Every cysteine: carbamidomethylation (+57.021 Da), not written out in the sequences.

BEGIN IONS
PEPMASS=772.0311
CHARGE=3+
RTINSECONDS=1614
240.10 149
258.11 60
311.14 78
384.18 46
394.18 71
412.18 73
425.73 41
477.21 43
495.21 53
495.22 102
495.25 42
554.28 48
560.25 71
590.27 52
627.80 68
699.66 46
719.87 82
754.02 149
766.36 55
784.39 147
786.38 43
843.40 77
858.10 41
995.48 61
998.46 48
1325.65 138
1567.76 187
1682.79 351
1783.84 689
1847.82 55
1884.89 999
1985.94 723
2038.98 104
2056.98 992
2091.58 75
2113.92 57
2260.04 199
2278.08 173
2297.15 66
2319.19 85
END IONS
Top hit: EQATTTDELAFTRPYGEQEK
Probability: 0.99
Other possibilities: none in contention
Modifications: none
Chemical formula: C99H152N26O38
Bonds covered: 12 of 19
From protein: Malate synthase A (aceB, P08997)
Termini: one end was not made by the enzyme
What each peak is: 240.10 b2-H2O+; 258.11 b2+; 311.14 b3-H2O+; 412.18 b4-H2O+; 554.28 y9++; 590.27 y5+; 627.80 y10++; 719.87 y12++; 766.36 precursor-NH3+++; 784.39 y13++; 1325.65 y11+; 1567.76 y13+; 1682.79 y14+; 1783.84 y15+; 1884.89 y16+; 1985.94 y17+; 2038.98 b18+; 2056.98 y18+

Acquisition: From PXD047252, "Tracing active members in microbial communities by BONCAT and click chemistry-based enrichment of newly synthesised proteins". Species listed for the study: Saccharomyces cerevisiae and Escherichia coli str. K-12 substr. W3110. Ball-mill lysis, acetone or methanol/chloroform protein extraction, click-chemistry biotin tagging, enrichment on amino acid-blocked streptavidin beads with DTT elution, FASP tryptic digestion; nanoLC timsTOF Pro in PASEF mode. Conditions of this sample: extract: newly synthesised protein eluate (amino acid-blocked streptavidin beads). Proteins were proteolysed with trypsin. Data acquired on Bruker Daltonics timsTOF series.